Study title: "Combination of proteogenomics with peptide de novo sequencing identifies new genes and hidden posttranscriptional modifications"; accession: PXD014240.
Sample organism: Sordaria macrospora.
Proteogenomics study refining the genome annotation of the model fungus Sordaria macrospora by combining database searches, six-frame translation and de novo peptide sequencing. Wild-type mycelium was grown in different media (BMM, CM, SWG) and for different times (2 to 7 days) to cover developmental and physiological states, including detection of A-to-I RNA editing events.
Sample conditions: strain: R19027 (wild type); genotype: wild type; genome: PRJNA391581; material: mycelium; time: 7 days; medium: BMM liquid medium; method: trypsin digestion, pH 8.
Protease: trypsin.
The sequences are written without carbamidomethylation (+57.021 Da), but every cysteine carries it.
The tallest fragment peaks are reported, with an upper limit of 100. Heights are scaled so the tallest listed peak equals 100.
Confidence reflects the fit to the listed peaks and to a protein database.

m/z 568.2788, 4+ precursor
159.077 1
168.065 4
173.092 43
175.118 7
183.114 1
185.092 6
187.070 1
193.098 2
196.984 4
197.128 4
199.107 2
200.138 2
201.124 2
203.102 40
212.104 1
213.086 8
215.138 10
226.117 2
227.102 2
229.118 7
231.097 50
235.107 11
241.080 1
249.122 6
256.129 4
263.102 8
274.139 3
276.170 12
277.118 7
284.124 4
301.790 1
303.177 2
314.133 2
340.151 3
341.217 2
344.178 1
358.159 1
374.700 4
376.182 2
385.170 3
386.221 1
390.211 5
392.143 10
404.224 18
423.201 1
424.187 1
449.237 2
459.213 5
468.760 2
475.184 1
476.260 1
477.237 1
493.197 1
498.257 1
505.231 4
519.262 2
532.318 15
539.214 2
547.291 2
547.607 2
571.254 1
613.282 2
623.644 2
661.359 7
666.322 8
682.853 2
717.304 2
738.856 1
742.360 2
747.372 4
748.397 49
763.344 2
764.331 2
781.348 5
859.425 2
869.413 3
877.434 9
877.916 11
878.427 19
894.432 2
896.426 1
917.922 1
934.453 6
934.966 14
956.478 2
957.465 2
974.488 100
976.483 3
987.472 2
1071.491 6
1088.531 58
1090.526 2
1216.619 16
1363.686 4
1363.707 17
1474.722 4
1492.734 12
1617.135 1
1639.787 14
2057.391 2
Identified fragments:
173.092	b2
175.118	y1
199.107	internal PE-CO
201.124	internal ID-CO
203.102	internal TE-CO
212.104	internal NP
213.086	internal TE-H2O
227.102	internal PE
229.118	internal ID
231.097	internal TE
235.107	internal DF-CO
249.122	internal FE-CO
256.129	b3-H2O
263.102	internal DF
274.139	b3
276.170	internal FK
277.118	internal FE
303.177	y2
314.133	internal PES
340.151	internal EID-H2O
344.178	internal TEI
358.159	internal EID
374.700	y6²⁺
376.182	internal IDF
385.170	b4-H2O
390.211	internal FKN
392.143	internal DFE
404.224	y3
424.187	internal FEF
505.231	internal EIDF
532.318	y4
539.214	internal DFEF
613.282	b6-H2O
661.359	y5
666.322	y16³⁺
748.397	y6
859.425	y7-H2O
869.413	y14-NH3²⁺
877.434	y7
877.916	y14²⁺
934.453	y15²⁺
956.478	y8-H2O
957.465	y8-NH3
974.488	y8
1088.531	y9
1216.619	y10
1363.686	y11
1474.722	y12-H2O
1492.734	y12
1639.787	y13
Match: TATEIDFEFKNPESEKTQR (99%)
Modified residues: none; Theoretical neutral mass: 2269.0863 Da; Error: -0.1 ppm; Matched intensity: 78%; Cleavages seen: 17 of 18; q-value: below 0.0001; Observed mass: 2269.086 Da